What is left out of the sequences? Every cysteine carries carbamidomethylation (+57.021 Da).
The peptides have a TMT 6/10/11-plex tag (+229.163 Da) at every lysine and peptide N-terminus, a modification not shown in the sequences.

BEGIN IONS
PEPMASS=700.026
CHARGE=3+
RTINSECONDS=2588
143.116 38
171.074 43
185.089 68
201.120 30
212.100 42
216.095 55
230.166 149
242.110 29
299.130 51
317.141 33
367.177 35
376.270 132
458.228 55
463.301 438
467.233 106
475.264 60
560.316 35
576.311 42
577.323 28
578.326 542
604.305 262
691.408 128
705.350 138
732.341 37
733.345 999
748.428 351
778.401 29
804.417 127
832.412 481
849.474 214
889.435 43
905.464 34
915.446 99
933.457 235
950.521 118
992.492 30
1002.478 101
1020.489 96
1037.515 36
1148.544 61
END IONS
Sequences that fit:
  TGSEEVTSQTTGIDSK | 0.99
Modified residues: only the fixed ones; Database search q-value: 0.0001; Order taken from the database: T1-S3
Matched peaks:
internal-VT 201.12
internal-SQ 216.10
whole tag 230.17
internal-TSQ-H2O 299.13
internal-TSQ 317.14
y(1) 376.27
y(2) 463.30
b(3) 475.26
y(3)-H2O 560.32
a(4) 576.31
y(3) 578.33
b(4) 604.31
y(4) 691.41
a(5) 705.35
b(5) 733.35
y(5) 748.43
a(6) 804.42
b(6) 832.41
y(6) 849.47
a(7) 905.46
b(7)-H2O 915.45
b(7) 933.46
y(7) 950.52
a(8) 992.49
b(8)-H2O 1002.48
b(8) 1020.49
b(9) 1148.54

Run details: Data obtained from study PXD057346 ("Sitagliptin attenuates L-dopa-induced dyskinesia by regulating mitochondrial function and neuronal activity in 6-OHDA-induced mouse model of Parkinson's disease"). The origin of the sample is Mus musculus. Conditions of this sample: run type: fraction series; material: striatum; mixed conditions: vehicle + L-dopa and sitagliptin + L-dopa; fraction: fraction 01. Digestion protease: trypsin. For these measurements the instrument was Orbitrap Exploris 240 and fragmentation was done by HCD.